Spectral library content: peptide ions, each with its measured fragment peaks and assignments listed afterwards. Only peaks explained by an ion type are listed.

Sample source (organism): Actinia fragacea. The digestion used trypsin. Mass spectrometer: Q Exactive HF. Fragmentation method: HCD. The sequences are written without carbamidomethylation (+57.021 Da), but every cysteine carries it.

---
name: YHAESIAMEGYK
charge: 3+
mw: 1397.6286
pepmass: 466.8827
mz: [102.055, 104.053, 110.071, 129.102, 130.086, 136.075, 147.112, 173.128, 175.089, 201.122, 203.084, 209.102, 261.089, 273.133, 301.128, 310.175, 318.110, 367.196, 372.165, 478.226, 496.238, 501.206, 560.243, 570.228, 588.238, 627.277, 673.329, 683.311, 698.314, 701.322, 772.357]
h: [14, 42, 29, 63, 27, 58, 54, 37, 33, 22, 16, 13, 14, 13, 99, 24, 19, 69, 36, 35, 74, 27, 9, 62, 71, 81, 9, 30, 100, 21, 18]
annotation: ["imm E", "imm M", "imm H", "y1-H2O", "y1-NH3", "imm Y", "y1", "int(SI-CO)", "int(AM-CO)", "int(SI)", "int(AM)", "int(HA)", "int(ME)", "a2", "b2", "y2", "int(MEG)", "y3", "b3", "y4-H2O", "y4", "b4", "a5", "b5-H2O", "b5", "y5", "a6", "b6-H2O", "y6", "b6", "b7"]
Match probability: 0.99

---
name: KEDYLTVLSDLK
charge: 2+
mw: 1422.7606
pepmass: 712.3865
mz: [101.107, 129.102, 130.086, 136.075, 147.112, 201.122, 215.138, 240.133, 241.117, 242.186, 258.144, 260.196, 279.097, 316.150, 355.159, 356.144, 373.170, 375.221, 408.138, 462.254, 508.238, 536.232, 575.336, 621.321, 649.315, 674.404, 703.378, 703.872, 732.352, 750.361, 775.452, 831.419, 849.432, 888.535, 962.515, 1051.600, 1146.567, 1164.573, 1166.625, 1277.659, 1295.667]
h: [10, 100, 19, 7, 41, 7, 5, 26, 7, 7, 13, 64, 5, 6, 6, 5, 21, 10, 6, 23, 6, 8, 27, 11, 14, 18, 7, 19, 8, 8, 42, 8, 25, 25, 11, 20, 7, 35, 44, 11, 40]
annotation: ["a1", "y1-H2O", "y1-NH3", "imm Y", "y1", "int(TV)", "int(LT)", "b2-H2O", "b2-NH3", "y2-H2O", "b2", "y2", "int(DY)", "int(LSD)", "b3-H2O", "b3-NH3", "b3", "y3", "int(EDY)", "y4", "a4", "b4", "y5", "a5", "b5", "y6", "prec-H2O(2+)", "prec-NH3(2+)", "b6-H2O", "b6", "y7", "b7-H2O", "b7", "y8", "b8", "y9", "b10-H2O", "b10", "y10", "b11", "y11"]
Match probability: 0.99

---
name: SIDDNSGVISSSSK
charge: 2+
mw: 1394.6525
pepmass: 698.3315
mz: [129.102, 130.086, 147.112, 173.128, 201.123, 408.206, 495.238, 608.320, 707.387, 764.409, 851.444, 965.488, 1080.522, 1145.490, 1178.519, 1195.542]
h: [23, 9, 19, 100, 19, 6, 29, 25, 6, 20, 13, 10, 9, 10, 7, 37]
annotation: ["y1-H2O", "y1-NH3", "y1", "a2", "b2", "y4", "y5", "y6", "y7", "y8", "y9", "y10", "y11", "b12-NH3", "y12-NH3", "y12"]
Match probability: 0.99

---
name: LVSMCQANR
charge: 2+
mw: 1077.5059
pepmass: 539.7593
mz: [101.071, 104.053, 133.043, 175.118, 185.164, 213.159, 300.190, 360.198, 488.255, 631.256, 648.285, 779.323, 849.328, 866.357, 965.423]
h: [7, 4, 7, 19, 60, 16, 4, 5, 7, 5, 23, 11, 4, 100, 8]
annotation: ["imm Q", "imm M", "imm C(cam)", "y1", "a2", "b2", "b3", "y3", "y4", "y5-NH3", "y5", "y6", "y7-NH3", "y7", "y8"]
Match probability: 0.99

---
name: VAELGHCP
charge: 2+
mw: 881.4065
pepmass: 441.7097
mz: [102.055, 110.071, 116.070, 143.117, 167.092, 171.112, 173.092, 195.087, 201.086, 258.089, 276.100, 298.096, 300.154, 308.170, 355.117, 413.158, 437.212, 468.201, 470.179, 583.264, 694.294, 712.305, 783.342]
h: [11, 31, 16, 100, 5, 89, 12, 16, 17, 8, 27, 14, 17, 13, 30, 13, 20, 17, 27, 23, 13, 18, 30]
annotation: ["imm E", "imm H", "y1", "a2", "int(GH-CO)", "b2", "int(AE-CO)", "int(GH)", "int(AE)", "y2-H2O", "y2", "int(HC)", "b3", "int(LGH)", "int(GHC)", "y3", "int(ELGH)", "int(LGHC)", "y4", "y5", "y6-H2O", "y6", "y7"]
Match probability: 0.99

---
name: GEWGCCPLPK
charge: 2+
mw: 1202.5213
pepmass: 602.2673
mz: [102.055, 129.102, 130.086, 133.042, 147.112, 159.076, 159.091, 187.070, 226.154, 244.164, 378.089, 454.300, 500.720, 509.232, 614.330, 774.360, 831.380, 1017.459]
h: [12, 21, 8, 8, 17, 48, 100, 17, 9, 51, 10, 18, 27, 10, 11, 17, 71, 28]
annotation: ["imm E", "y1-H2O", "y1-NH3", "imm C(cam)", "y1", "a2", "imm W", "b2", "y2-H2O", "y2", "int(GCC)", "y4", "y8-NH3(2+)", "y8(2+)", "y5", "y6", "y7", "y8"]
Match probability: 0.99